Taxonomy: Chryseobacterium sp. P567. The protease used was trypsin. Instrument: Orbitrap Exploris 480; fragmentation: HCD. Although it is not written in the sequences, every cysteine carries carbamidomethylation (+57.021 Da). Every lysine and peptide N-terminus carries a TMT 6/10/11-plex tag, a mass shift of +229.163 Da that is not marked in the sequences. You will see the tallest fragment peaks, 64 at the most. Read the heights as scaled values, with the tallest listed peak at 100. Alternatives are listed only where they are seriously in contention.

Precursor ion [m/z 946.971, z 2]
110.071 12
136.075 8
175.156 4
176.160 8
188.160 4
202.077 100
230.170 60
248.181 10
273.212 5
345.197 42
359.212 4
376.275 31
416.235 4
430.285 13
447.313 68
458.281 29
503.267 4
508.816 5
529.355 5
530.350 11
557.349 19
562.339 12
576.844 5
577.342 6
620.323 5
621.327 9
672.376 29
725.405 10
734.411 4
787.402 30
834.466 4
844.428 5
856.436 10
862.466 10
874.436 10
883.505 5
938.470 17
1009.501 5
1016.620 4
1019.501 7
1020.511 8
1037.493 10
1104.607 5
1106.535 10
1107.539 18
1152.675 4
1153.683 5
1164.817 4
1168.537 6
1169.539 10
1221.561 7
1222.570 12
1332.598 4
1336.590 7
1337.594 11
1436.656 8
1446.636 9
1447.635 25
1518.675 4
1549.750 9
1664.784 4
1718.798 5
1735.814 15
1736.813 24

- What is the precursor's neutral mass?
  In daltons, 1891.927, from (m/z − 1.00728) × 2.

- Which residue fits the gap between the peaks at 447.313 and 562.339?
  Peak-to-peak difference 115.026; matches aspartate (D), residue mass 115.027.

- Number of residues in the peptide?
  Its length is 12 residues.

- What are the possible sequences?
  DLVDDSYMYDAK - 0.99

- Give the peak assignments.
  136.075 [imm. Y]; 230.170 [intact tag]; 345.197 [b1]; 376.275 [y1]; 430.285 [a2]; 447.313 [y2]; 458.281 [b2]; 529.355 [a3]; 557.349 [b3]; 562.339 [y3]; 672.376 [b4]; 725.405 [y4]; 787.402 [b5]; 856.436 [y5]; 874.436 [b6]; 1009.501 [a7]; 1019.501 [y6]; 1020.511 [y6 iso1]; 1037.493 [b7]; 1106.535 [y7]; 1168.537 [b8]; 1221.561 [y8]; 1336.590 [y9]; 1337.594 [y9 iso1]; 1446.636 [b10]

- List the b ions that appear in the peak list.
  b1, b2, b3, b4, b5, b6, b7, b8 and b10.

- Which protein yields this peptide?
  Ribonuclease R (rnr, A0AAD0YXZ3, Chryseobacterium indologenes), residues 667 to 678.

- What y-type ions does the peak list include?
  y1, y2, y3, y4, y5, y6, y7, y8 and y9.

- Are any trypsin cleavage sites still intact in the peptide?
  No missed sites.